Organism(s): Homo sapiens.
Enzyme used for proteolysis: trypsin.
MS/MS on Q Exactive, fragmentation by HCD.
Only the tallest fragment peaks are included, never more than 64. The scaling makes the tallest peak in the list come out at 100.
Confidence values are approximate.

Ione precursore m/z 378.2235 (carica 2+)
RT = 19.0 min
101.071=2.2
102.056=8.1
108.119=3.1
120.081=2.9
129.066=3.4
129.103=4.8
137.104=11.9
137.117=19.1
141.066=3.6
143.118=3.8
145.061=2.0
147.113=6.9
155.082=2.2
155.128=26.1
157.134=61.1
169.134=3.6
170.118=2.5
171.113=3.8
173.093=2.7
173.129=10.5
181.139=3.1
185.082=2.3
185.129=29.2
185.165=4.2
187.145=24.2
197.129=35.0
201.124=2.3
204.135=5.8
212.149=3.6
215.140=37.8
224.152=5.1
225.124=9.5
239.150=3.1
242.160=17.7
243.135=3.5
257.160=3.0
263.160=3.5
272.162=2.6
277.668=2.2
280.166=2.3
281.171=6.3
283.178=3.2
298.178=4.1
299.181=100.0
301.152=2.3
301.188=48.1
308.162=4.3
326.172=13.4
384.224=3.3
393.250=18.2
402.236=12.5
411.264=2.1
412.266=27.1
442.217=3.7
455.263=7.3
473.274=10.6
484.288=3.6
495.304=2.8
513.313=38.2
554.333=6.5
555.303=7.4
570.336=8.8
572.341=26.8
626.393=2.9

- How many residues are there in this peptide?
  Its length is 7 residues.

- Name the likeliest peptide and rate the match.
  {"ELTIGSK(+8)": "95%"}

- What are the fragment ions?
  [(102.056, "a1"), (137.117, "y1-H2O"), (143.118, "int(IG-CO)"), (145.061, "int(GS)"), (155.128, "y1"), (171.113, "int(IG)"), (215.140, "a2"), (224.152, "y2-H2O"), (225.124, "b2-H2O"), (242.160, "y2"), (243.135, "b2"), (257.160, "y5++"), (272.162, "int(TIG)"), (281.171, "y3-H2O"), (299.181, "y3"), (326.172, "b3-H2O"), (412.266, "y4"), (495.304, "y5-H2O"), (513.313, "y5"), (626.393, "y6")]

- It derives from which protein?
  Protein S100-A6 (S100A6, P06703), residues 41 to 47 (other genes whose proteins hold it: 1).

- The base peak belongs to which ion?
  m/z 299.181 corresponds to y3, i.e. the last 3 residues (GSK), charge 1+.